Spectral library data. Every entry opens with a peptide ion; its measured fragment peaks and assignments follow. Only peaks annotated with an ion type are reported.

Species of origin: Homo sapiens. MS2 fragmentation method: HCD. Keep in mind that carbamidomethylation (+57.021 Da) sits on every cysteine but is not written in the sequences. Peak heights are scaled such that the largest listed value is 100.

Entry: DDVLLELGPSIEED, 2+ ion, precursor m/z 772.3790
134.046;18 y1+
185.166;7 internal-VL-CO
199.183;11 internal-LL-CO
203.068;14 a2+
213.162;9 internal-VL
215.142;6 internal-LE-CO
227.177;11 internal-LL
231.063;42 b2+
241.084;8 internal-EE-H2O
243.136;11 internal-LE
245.079;34 y2-H2O+
259.095;5 internal-EE
263.091;8 y2+
302.137;28 a3+
328.190;5 internal-DVL
330.133;100 b3+
355.201;7 internal-LGPS
356.220;6 internal-LLE
374.124;7 y3-H2O+
397.210;6 internal-ELGP
415.225;7 a4+
443.218;24 b4+
528.309;5 a5+
556.302;6 b5+
574.241;14 y5-H2O+
671.300;10 y6-H2O+
685.349;8 b6+
689.306;12 y6+
728.319;11 y7-H2O+
746.327;25 y7+
859.413;4 y8+
Confidence: confident, 99%

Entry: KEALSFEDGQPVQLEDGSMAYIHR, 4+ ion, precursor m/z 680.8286
120.081;25 immonium F
136.075;9 immonium Y
169.133;38 internal-PV-CO
173.055;11 internal-DG
175.119;17 y1+
186.087;14 internal-GQ
197.128;25 internal-PV
207.112;12 internal-SF-CO
235.107;10 internal-SF
245.076;8 internal-ED
258.143;8 b2+
277.117;8 internal-FE
301.114;14 internal-DGQ
312.177;21 y2+
325.186;41 internal-QPV
425.259;24 y3+
438.269;11 internal-PVQL
442.264;23 b4+
529.299;16 b5+
539.267;29 y14+++
581.962;12 y15+++
588.325;30 y4+
589.772;11 y10++
646.315;12 y11++
659.363;27 y5+
701.331;21 y12-H2O++
701.827;40 y12-NH3++
710.339;37 y12++
773.379;26 y6-NH3+
790.399;15 y6+
805.410;20 b7+
808.394;100 y14++
872.441;51 y15++
877.424;11 y7+
920.429;23 b8+
934.454;28 y8+
949.434;19 y17-H2O++
1049.480;30 y9+
1087.500;8 b10-H2O+
1105.510;36 b10+
1178.519;28 y10+
1291.611;19 y11+
1419.685;9 y12+
Confidence: confident, 99%